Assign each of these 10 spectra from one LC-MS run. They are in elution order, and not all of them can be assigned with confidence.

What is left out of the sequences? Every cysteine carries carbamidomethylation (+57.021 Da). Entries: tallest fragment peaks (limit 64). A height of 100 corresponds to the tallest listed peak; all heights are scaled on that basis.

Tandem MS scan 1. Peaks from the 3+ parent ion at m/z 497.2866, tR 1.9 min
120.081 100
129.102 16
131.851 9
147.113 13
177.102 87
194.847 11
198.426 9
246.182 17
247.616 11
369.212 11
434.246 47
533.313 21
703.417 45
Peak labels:
y1: 147.11
y2: 246.18
y4: 434.25
y5: 533.31
y7: 703.42
y1-H2O: 129.10
a2: 177.10
internal PTGL: 369.21
immonium F: 120.08
Matches:
1. GFPTGLLTGLVGMVK | probable, 90%

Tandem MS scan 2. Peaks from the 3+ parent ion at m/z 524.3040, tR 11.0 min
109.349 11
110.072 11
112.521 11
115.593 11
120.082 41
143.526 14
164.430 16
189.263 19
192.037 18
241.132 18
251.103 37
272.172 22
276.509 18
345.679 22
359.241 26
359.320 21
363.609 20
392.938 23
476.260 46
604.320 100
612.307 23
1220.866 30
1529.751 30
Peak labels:
y2: 272.17
y4: 476.26
y5: 604.32
immonium F: 120.08
Matches:
1. LNAIESLLLQGFPR | possible, 60%
2. something else | possible, 40%

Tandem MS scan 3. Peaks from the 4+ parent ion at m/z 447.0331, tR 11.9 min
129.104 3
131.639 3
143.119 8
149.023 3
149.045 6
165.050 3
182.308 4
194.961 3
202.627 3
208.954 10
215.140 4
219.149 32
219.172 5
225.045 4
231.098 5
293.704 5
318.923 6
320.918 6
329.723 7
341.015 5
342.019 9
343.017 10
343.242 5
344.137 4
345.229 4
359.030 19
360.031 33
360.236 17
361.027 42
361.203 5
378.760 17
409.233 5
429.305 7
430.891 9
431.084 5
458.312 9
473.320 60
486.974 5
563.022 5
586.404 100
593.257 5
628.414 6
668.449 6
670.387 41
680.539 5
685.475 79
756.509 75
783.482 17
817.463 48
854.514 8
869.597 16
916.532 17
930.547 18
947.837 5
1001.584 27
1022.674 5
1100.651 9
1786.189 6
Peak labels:
y3: 360.24
y4: 473.32
y5: 586.40
y5^2: 293.70
y6: 685.48
y6^2: 343.24
y7: 756.51
y7^2: 378.76
y8: 869.60
b8: 916.53
b10: 1100.65
y1-H2O: 129.10
y6-NH3: 668.45
a2: 219.15
internal IT: 215.14
internal TE: 231.10
internal FGR: 361.20
Matches:
1. VFGRLITEIAVLLRGK | probable, 90%

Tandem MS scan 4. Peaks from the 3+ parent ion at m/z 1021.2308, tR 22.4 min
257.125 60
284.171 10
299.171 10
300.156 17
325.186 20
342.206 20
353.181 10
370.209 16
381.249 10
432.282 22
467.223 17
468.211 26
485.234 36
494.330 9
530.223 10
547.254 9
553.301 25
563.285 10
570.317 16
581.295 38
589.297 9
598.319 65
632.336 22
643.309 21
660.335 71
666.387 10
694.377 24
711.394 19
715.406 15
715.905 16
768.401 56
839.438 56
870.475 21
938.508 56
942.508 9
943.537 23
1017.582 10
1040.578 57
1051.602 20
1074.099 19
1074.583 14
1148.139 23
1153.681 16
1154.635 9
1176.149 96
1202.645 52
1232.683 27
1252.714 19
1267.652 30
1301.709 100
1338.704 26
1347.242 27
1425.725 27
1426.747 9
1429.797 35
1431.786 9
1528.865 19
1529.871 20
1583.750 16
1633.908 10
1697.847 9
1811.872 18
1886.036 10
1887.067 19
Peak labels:
y4: 432.28
y14: 1301.71
y15: 1429.80
y15^2: 715.41
y16: 1528.87
y19^2: 943.54
y21^2: 1074.10
y23^2: 1176.15
y24^2: 1232.68
b3: 257.13
b4: 370.21
b5: 485.23
b6: 598.32
b7: 711.39
b4-NH3: 353.18
b5-H2O: 467.22
b5-NH3: 468.21
b6-NH3: 581.30
b7-NH3: 694.38
internal NAL: 299.17
internal ALD: 300.16
y15^2 13C: 715.91
y16 13C: 1529.87
Matches:
1. ANALDLIGFNFPFIVKPSNAGSSLGVSVVK | probable, 90%
Probably mixed in: APYTNLPIAVLVNGGSASASEIVAGALQDHK (3+, m/z 1021.88): y2 284.17, b5 547.25, b6 660.34, y7 768.40, y8 839.44, b8 870.48, y9 938.51, b10 1040.58, y13 1338.70, y14 1425.73, y18 1697.85

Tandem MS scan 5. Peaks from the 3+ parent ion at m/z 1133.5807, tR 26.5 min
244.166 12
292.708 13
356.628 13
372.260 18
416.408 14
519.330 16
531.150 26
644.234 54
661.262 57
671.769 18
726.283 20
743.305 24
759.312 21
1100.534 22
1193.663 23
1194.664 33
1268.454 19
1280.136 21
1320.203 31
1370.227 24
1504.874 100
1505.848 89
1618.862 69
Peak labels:
y2: 244.17
y3: 372.26
y4: 519.33
y10: 1193.66
y23^2: 1320.20
b6: 661.26
b5-NH3: 531.15
b6-NH3: 644.23
b7-NH3: 743.31
y10 13C: 1194.66
Matches:
1. DGM[Oxidation]NNLVTITFSQTEINPTIADEIFVFKPK | possible, 60%
2. something else | possible, 40%

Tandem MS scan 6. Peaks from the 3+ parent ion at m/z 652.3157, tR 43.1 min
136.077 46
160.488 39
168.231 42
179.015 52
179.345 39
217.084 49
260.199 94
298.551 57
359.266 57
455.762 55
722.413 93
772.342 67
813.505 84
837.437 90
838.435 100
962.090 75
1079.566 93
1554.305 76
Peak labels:
y2: 260.20
y3: 359.27
y6: 722.41
y7: 837.44
y9: 1079.57
b2: 217.08
Matches:
1. ESASECIVEIDESFVLK | possible, 50%
2. ESASECVIEIDESFVLK | possible, 40%

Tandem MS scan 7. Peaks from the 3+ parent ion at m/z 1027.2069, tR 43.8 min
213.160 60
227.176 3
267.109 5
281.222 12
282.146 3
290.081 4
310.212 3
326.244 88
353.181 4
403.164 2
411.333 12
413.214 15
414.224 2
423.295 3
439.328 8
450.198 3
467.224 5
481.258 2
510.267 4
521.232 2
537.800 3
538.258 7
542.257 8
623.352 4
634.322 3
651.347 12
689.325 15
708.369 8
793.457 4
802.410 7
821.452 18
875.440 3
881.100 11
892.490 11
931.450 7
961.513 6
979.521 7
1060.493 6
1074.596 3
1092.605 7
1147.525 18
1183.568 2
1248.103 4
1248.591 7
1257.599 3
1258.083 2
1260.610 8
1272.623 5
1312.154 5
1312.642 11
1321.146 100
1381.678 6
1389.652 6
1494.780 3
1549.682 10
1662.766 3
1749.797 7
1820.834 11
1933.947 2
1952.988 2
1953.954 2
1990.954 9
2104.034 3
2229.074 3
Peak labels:
y3: 413.21
y4: 542.26
y5: 689.33
b2: 227.18
Matches:
1. LILIPPSANALGIASICELSEEVFEHEK | unlikely, 20%
2. IILIPPSANALGIASICELSEEVFEHEK | unlikely, 20%
3. LILIPPSANALGIASLCELSEEVFEHEK | unlikely, 20%
4. something else | possible, 40%

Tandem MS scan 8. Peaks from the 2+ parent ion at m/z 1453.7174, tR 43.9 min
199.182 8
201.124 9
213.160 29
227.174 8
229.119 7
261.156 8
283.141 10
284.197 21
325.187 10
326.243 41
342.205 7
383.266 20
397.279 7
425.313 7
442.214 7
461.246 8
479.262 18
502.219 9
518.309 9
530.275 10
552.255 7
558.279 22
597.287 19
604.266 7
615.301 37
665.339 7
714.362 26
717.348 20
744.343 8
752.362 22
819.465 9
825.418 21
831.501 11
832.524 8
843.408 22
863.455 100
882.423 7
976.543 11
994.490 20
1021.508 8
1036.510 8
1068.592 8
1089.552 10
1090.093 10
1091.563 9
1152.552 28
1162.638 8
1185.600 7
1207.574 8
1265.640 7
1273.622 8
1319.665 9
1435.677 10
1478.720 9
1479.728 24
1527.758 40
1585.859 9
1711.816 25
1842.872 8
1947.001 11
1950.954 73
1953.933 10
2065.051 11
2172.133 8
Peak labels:
y7: 863.46
y8: 976.54
y9: 1091.56
y11: 1319.67
y16: 1950.95
b5: 502.22
b6: 615.30
b7: 714.36
b8: 843.41
b6-H2O: 597.29
internal PAN: 283.14
internal LVE: 342.21
internal PPMMF: 604.27
internal PPMMFI: 717.35
Matches:
1. GVETDLVEIPANWYLDDLPPMMFIK | probable, 90%

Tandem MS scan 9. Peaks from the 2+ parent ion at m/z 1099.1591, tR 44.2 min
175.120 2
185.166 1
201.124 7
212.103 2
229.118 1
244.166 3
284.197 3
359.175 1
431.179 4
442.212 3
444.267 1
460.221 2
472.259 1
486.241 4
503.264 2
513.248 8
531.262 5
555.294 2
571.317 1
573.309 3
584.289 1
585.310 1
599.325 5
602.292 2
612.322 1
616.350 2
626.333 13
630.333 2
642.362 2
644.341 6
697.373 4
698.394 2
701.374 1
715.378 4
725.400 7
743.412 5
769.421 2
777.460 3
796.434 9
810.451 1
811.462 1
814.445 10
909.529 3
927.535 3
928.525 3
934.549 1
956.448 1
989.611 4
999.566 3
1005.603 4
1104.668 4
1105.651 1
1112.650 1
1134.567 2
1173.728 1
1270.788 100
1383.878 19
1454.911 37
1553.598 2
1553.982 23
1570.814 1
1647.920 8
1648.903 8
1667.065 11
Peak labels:
y1: 175.12
y6: 777.46
y8: 989.61
y10: 1173.73
y11: 1270.79
y12: 1383.88
y13: 1454.91
y14: 1553.98
y15: 1667.07
b6: 531.26
b7: 644.34
b8: 743.41
b9: 814.45
b10: 927.54
b3-H2O: 212.10
b6-H2O: 513.25
b7-H2O: 626.33
b8-H2O: 725.40
b9-H2O: 796.43
b10-H2O: 909.53
a6: 503.26
a7: 616.35
internal GLL: 284.20
internal GMGL: 359.18
Matches:
1. ATGMGLLVAIPAIVIYNLLVR | probable, 90%

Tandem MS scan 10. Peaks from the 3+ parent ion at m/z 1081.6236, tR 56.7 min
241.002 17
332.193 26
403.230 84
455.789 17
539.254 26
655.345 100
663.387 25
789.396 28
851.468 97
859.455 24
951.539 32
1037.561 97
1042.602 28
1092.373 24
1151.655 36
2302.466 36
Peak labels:
y3: 332.19
y4: 403.23
y6: 663.39
y8: 851.47
y10: 1037.56
b7: 655.35
b6-NH3: 539.25
Matches:
1. GDGLNVVPFIDIMLVLLAIVLSVSTFIAQGK | possible, 60%
2. something else | possible, 40%

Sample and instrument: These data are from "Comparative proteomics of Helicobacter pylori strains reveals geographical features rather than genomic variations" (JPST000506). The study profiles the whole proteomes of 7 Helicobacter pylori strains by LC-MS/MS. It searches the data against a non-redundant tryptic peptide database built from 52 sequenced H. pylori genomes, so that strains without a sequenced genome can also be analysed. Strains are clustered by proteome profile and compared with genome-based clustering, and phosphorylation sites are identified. Conditions of this sample: organism: Helicobacter pylori. The peptides result from digestion with trypsin.